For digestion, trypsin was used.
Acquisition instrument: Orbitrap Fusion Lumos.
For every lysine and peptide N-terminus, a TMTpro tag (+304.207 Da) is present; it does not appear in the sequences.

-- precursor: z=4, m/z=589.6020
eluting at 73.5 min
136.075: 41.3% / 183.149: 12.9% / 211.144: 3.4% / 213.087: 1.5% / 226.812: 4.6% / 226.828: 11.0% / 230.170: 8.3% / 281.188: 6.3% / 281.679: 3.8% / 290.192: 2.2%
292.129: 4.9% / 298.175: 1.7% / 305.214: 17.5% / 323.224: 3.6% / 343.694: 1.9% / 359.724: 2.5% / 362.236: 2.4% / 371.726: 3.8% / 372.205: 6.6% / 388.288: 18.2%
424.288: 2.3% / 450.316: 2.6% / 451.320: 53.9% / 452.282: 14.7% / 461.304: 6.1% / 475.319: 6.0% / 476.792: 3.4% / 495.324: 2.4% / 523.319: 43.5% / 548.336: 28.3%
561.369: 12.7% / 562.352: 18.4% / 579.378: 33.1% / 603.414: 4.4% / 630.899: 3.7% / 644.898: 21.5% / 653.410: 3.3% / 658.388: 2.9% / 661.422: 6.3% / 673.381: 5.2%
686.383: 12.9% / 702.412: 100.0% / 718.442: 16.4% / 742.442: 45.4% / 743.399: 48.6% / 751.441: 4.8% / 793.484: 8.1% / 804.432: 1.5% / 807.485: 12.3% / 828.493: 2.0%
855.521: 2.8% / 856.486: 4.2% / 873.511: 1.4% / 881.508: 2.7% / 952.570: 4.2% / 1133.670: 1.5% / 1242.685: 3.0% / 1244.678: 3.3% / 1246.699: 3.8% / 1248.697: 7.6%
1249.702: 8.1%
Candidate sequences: {"FAYGIKDPIYQK": "almost certain, 99%"}
Precursor mass error: -1.3 ppm | Matched intensity: 81% | Observed mass: 2354.379 Da | Residues whose order the peaks leave open: none
Assignments:
702.412,b7^2
451.320,y1
743.399,b4
742.442,y3
523.319,b2
136.075,imm. Y
579.378,y2
548.336,internal-KD
644.898,b6^2
562.352,y2-NH3
305.214,tag ion
718.442,internal-GIKD
452.282,b1
686.383,b3
183.149,internal-PI-CO
561.369,y2-H2O
807.485,b9^2
661.422,internal-IKD
292.129,internal-YQ
603.414,internal-GIK
856.486,b5
952.570,y5
371.726,y3^2
281.679,y2-NH3^2
476.792,y5^2
211.144,internal-PI
658.388,a3
855.521,y4
495.324,a2
424.288,a1
290.192,y2^2
828.493,a5
213.087,internal-DP